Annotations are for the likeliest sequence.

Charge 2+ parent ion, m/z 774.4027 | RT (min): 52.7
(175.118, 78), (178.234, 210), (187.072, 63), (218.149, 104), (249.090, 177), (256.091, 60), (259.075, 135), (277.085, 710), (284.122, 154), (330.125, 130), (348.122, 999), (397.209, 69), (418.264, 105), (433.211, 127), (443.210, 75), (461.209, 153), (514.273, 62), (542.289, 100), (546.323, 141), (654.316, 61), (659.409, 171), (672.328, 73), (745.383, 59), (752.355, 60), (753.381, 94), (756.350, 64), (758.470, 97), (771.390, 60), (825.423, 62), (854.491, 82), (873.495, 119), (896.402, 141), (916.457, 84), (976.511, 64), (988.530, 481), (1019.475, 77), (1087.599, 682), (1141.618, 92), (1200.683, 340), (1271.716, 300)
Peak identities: 218.149 y2 | 418.264 y4 | 546.323 y5 | 659.409 y6 | 758.470 y7 | 873.495 y8 | 988.530 y9 | 1087.599 y10 | 1200.683 y11 | 1271.716 y12 | 277.085 b2 | 348.122 b3 | 461.209 b4 | 259.075 b2-H2O | 284.122 b3-CH4SO | 397.209 b4-CH4SO | 249.090 a2 | 433.211 a4 | 443.210 internal IVDD
Proposed sequence: M(ox)EAIVDDVLQTVAK
Reliability: confident
PTMs: oxidation on M1
Precursor mass error: -0.3 ppm
Matched intensity: 74%
Bonds covered: 10 of 13
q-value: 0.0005
From protein: Uncharacterized protein (I4F81_005478, A0ACC3BZK3)
Location: 397-410
Measured neutral mass: 1546.791 Da

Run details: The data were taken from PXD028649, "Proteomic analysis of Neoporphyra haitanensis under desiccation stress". The material is from Pyropia haitanensis. Recorded for this sample: material: thalli; treatment: desiccation to 5% relative water content. Proteolytic enzyme: trypsin. The spectra come from Orbitrap Fusion Lumos, and fragmentation was by HCD.